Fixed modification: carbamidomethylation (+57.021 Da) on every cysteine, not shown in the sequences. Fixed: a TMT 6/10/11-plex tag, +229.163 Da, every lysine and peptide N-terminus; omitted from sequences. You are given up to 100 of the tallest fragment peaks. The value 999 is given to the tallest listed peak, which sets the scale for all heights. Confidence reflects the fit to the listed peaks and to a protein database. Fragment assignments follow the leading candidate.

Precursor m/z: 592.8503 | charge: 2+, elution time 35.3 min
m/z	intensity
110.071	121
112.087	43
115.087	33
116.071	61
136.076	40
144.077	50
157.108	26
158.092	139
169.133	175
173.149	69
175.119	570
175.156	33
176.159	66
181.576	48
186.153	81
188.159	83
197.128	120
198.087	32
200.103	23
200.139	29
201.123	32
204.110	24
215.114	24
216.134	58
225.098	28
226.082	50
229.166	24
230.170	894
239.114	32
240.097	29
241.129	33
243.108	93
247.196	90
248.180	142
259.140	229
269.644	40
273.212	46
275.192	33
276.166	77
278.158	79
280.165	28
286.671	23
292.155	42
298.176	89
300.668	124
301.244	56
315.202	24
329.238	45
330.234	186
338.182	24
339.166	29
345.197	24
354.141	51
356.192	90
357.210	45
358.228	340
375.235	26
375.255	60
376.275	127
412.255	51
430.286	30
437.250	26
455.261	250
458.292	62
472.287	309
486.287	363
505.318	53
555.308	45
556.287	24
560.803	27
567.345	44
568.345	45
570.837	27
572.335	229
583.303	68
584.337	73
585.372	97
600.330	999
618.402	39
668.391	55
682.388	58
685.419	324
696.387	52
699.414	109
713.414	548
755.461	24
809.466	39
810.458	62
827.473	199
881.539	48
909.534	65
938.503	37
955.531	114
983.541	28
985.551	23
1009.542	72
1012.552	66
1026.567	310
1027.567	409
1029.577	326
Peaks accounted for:
  600.330 b3
  230.170 cleaved tag
  175.119 y1
  713.414 b4
  486.287 b2
  358.228 b1
  685.419 a4
  472.287 y4
  455.261 y4-NH3
  572.335 a3
  259.140 y2-NH3
  827.473 y7
  330.234 a1
  169.133 internal PV-CO
  158.092 y1-NH3
  197.128 internal PV
  699.414 y6
  585.372 y5
  243.108 internal QN
  356.192 internal QNL
  298.176 internal PVT
  276.166 y2
  584.337 precursor-NH3²⁺
  583.303 b3-NH3
  909.534 b6
  458.292 a2
  682.388 y6-NH3
  696.387 b4-NH3
  881.539 a6
  568.345 y5-NH3
  112.087 imm R-NH3
  809.466 y7-H2O
  201.123 internal VT
  280.165 internal PVT-H2O
  157.108 y1-H2O
  375.235 y3
  215.114 internal QN-CO
Best candidate: QQNLPVTR
Est. probability: 99%
Runners-up: n/a
Chemical formula: C48[13C]4H90N15[15N]O15 | Precursor error: -1.3 ppm | Share of listed intensity explained: 64% | Cleavages seen: 7 of 7 | From protein: Sec1 family domain-containing protein 1 (Scfd1, Q8BRF7) | Protein's organism: Mus musculus | Residues whose order the peaks leave open: none

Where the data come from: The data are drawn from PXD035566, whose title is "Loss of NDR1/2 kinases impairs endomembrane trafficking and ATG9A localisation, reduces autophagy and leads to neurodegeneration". The sample is from Mus musculus. Experimental condition: strain: C57BL/6J background; material: hippocampus; time: postnatal day 20; extract: total proteome (phospho-enrichment flow-through), high-pH reversed-phase fraction; tmt mix: 5 control and 5 Ndr1/2 double knockout hippocampi; fraction: high-pH fraction 4. Proteolysis: trypsin. Measured on Orbitrap Eclipse (HCD).